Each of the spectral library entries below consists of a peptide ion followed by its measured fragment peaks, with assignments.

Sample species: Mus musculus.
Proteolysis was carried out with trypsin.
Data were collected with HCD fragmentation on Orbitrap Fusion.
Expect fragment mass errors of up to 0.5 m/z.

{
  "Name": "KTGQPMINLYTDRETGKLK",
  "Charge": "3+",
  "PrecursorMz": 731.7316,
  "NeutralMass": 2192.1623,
  "mz": [129.1,130.1,147.0,175.1,186.1,195.1,246.3,248.1,249.1,260.2,266.1,287.2,345.2,348.3,353.2,365.2,370.2,398.2,415.2,416.3,456.3,461.3,487.1,492.4,501.4,544.2,551.0,559.7,560.5,569.5,609.5,673.5,677.1,682.9,683.6,689.3,716.5,719.8,726.1,727.0,817.6,830.5,831.5,881.3,890.2,891.1,954.3,955.3,964.3,967.8,982.9,983.6,1010.5,1015.3,1024.3,1025.2,1033.3,1034.2,1105.6,1119.6,1210.7,1211.6,1217.6,1218.7],
  "y": [49,10,19,3,5,5,5,6,12,10,5,7,3,8,9,4,3,11,7,8,4,6,5,5,6,5,13,7,6,5,10,8,9,32,25,10,16,15,100,23,8,9,8,10,82,27,29,15,16,26,32,15,12,8,29,12,47,20,3,3,4,2,5,3],
  "ann": ["y1-H2O","","y1","","","","","","","y2","","b3","","","","","y3-H2O","b4-NH3","b4","y7++","","","","b9++","","","","","","","","","","","","y18+++","","y12++","precursor-H2O+++","","","","","","y15++","","y16++","","","b17++","y17++","","","","b18++ or y18-H2O++","","y18++","","","","y10","y10 iso1","",""]
}
How sure: high, 99%

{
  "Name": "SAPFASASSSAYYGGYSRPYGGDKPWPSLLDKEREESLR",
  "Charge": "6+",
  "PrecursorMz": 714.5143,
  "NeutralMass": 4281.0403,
  "mz": [129.1,131.1,136.1,137.0,159.1,175.1,217.2,228.1,245.1,256.1,284.1,299.2,316.2,350.3,359.3,375.2,385.3,395.0,403.2,456.2,474.3,493.5,494.2,524.0,524.9,526.3,534.5,543.3,561.3,603.4,613.2,614.3,619.6,632.3,662.0,749.0,749.6,786.7,790.2,830.9,831.6,848.6,870.3,879.8,892.5,928.3,929.2,979.5,992.7,998.6,999.4,1010.5,1052.9,1053.7,1055.7,1073.6,1074.6,1107.2,1108.2,1131.0,1138.5,1139.7,1159.9,1302.6],
  "y": [7,10,53,5,13,6,6,4,4,4,5,8,6,9,5,3,6,7,4,3,4,2,2,16,6,3,3,3,3,5,3,4,7,5,7,49,52,46,100,30,8,10,9,8,5,34,16,10,7,39,16,4,23,10,3,3,3,8,4,4,6,3,3,2],
  "ann": ["","a2","imm Y","","","y1","","a3","","b3","","","","","","y3","","","b4","b5-H2O","b5","","","y8++","","","","b6-H2O","b6","","","b7-H2O","","b7","","","","y13++ or y20-H2O+++","","","","","","","","y15++","","y25+++","","y26+++","","","y27+++","","","","","","","","","","",""]
}
How sure: high, 99%